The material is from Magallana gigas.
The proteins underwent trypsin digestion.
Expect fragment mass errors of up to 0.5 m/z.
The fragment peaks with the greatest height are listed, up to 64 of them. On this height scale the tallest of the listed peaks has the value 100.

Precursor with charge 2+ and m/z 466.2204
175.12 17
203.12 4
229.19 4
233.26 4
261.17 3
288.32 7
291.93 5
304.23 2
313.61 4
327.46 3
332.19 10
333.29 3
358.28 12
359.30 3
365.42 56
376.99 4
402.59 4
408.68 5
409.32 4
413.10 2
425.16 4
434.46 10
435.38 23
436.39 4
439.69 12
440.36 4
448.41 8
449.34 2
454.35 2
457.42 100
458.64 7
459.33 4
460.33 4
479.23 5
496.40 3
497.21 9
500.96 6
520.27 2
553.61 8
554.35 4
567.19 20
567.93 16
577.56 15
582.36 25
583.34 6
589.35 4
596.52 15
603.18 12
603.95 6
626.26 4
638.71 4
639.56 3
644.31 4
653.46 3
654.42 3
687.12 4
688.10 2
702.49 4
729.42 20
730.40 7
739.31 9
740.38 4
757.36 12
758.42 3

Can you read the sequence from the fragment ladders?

Precursor at m/z 466.2204 and 2+, hence neutral mass 930.426 Da.

For the y series, read from the C-terminus and start from water plus a proton (19.018):
y2 288.32: +269.30 = a gap consistent with L/I + R
y3 435.38: +147.06 = F
y4 582.36: +146.98 = tentatively F, or M(+15.99)
y5 729.42: +147.06 = F
Last y ion to MH+: 202.01 = a gap consistent with A + M, or D + S, or T + T

The b-ion series, read from the N-terminus, with a start of 1.007 (one proton):
b2 203.12: +202.11 = a gap consistent with A + M, or D + S, or T + T
b4 497.21: +294.09 = a gap consistent with F + F, or F + M(+15.99), or M + Y, or M(+15.99) + M(+15.99)
b5 644.31: +147.10 = F
b6 757.36: +113.05 = L/I
Gap from the last b ion to MH+ - H2O: 156.06 = R

That gives [202.11]F[146.98]FLR; these steps do not settle the rest. Leu and Ile weigh the same, so both are written L.

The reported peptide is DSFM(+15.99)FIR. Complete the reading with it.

DS accounts for the 202.11 gap (calc. 202.059).
M(+15.99) accounts for the 146.98 gap (calc. 147.035).
Whole peptide: calculated 930.427 Da, measured 930.426.

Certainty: 99%
Matched peaks:
175.12  y(1) or a(2)
203.12  b(2)
288.32  y(2)
332.19  b(3)-H2O
365.42  y(5)^2+
435.38  y(3)
436.39  y(3) iso1
457.42  parent-H2O^2+
479.23  b(4)-H2O
497.21  b(4)
582.36  y(4)
583.34  y(4) iso1
626.26  b(5)-H2O
644.31  b(5)
729.42  y(5)
730.40  y(5) iso1
739.31  b(6)-H2O
740.38  b(6)-H2O iso1
757.36  b(6)
758.42  b(6) iso1